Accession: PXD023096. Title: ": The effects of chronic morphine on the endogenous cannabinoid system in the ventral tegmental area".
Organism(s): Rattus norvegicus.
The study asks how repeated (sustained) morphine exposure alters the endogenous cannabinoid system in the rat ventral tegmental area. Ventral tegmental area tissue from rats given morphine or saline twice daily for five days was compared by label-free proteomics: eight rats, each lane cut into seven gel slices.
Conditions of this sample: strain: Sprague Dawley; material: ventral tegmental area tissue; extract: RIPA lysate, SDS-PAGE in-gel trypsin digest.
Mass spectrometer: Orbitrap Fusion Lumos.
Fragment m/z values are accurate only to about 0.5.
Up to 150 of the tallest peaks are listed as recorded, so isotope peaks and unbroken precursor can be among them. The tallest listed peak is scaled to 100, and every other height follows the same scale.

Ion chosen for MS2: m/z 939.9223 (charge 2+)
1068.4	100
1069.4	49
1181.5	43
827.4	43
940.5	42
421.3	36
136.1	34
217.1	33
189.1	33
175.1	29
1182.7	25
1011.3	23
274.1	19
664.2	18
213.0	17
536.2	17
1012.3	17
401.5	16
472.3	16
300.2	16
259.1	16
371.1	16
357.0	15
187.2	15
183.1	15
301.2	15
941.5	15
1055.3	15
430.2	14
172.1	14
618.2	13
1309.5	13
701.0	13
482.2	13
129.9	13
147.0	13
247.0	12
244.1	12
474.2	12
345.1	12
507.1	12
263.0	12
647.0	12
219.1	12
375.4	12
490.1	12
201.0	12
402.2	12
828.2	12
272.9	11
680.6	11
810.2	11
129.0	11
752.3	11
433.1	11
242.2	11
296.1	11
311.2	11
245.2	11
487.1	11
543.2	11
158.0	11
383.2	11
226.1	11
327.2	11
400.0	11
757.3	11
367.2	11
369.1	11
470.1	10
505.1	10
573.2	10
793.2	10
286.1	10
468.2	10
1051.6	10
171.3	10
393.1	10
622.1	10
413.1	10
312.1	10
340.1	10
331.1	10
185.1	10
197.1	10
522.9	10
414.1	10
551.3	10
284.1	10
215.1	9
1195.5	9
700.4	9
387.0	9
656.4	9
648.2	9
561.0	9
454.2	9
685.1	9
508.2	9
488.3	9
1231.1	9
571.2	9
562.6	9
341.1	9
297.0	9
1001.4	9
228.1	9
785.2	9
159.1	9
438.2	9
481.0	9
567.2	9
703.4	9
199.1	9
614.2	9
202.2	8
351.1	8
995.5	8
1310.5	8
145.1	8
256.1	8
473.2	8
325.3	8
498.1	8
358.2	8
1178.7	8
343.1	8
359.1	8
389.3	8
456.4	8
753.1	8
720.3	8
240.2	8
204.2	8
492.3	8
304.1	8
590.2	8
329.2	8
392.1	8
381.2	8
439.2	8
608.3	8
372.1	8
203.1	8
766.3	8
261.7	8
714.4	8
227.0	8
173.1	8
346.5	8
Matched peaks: 175.1 (y1); 274.1 (y2); 421.3 (y3); 536.2 (y4); 664.2 (y5); 827.4 (y6); 1068.4 (y9); 1181.5 (y10); 217.1 (b2); 256.1 (y2-H2O); 199.1 (b2-H2O); 300.2 (b3-H3PO4); 357.0 (b4-H3PO4); 793.2 (b7-H2O); 189.1 (a2); 136.1 (Y immonium); 828.2 (y6 13C); 1069.4 (y9 13C); 1182.7 (y10 13C)
Suggested sequence: CIT[Phospho]GDQLGALYQDFVR
ID confidence: very strong, 99%
Theoretical neutral mass: 1877.8383 Da
Error: -4.4 ppm
Protein: Gamma-enolase (Eno2, P07323)
Protein positions: 270-285
Order not fixed by the main ion series: C1-I2, T3-Q6, G8-L10